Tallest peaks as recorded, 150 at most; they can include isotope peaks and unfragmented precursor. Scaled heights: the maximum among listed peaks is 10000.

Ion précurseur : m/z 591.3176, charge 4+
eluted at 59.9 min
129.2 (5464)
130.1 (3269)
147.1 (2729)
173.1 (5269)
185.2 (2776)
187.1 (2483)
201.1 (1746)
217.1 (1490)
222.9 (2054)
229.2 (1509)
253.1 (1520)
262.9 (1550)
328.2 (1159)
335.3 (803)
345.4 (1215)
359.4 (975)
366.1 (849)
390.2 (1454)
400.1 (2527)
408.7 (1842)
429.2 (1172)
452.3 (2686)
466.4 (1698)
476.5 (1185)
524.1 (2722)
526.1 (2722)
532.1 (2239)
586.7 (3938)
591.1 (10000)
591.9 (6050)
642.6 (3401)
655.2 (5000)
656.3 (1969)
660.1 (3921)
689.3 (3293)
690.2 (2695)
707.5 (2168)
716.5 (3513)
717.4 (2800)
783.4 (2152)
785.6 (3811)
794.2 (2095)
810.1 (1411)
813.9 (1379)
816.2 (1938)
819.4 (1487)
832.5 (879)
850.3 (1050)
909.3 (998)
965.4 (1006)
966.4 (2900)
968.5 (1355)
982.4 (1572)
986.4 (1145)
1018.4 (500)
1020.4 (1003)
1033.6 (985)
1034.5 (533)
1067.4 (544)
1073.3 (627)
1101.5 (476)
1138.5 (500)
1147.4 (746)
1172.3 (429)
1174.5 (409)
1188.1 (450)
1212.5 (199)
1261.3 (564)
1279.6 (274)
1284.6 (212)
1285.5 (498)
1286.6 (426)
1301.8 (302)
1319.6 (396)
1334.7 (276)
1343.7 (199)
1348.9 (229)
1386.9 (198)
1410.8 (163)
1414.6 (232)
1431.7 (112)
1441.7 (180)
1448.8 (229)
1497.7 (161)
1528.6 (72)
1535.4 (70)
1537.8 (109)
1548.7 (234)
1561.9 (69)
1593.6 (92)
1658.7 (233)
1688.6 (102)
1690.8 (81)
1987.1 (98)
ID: FDHPALLHLGFQGLHEFQKK
Reliability: near certain, 99%
Other contenders: n/a
Mods: none
Elemental formula: C112H164N30O27
Calculated mass: 2361.2382 Da
Mass error: +1.3 ppm
Backbone bonds with an ion: 9 of 19
Residues whose order the peaks leave open: F1-D2, P4-L7, F11-Q12, G13-L14, H15-K19
Peaks accounted for:
mz,ion
129.2,y1-H2O
655.2,y17+++
586.7,precursor-H2O++++
660.1,y11++
716.5,y12++
689.3,b12++
147.1,y1
400.1,b3
794.2,b7
816.2,y6
408.7,y6++
201.1,b3++
466.4,b8++
982.4,y17++
262.9,b2
968.5,y8-H2O
986.4,y8
832.5,y14-H2O++
1101.5,b10
1301.8,y11-NH3
1414.6,y12-NH3
1431.7,y12

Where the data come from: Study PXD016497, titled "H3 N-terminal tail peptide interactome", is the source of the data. Taxonomy: Xenopus laevis. Sample details: material: egg extract; extract: biotinylated H3.3 N-terminal tail peptide pull-down, streptavidin beads. The peptides come from proteins digested with trypsin. Which instrument and fragmentation? Orbitrap Fusion and HCD. Low-resolution MS/MS; allow 0.5 m/z on fragment masses.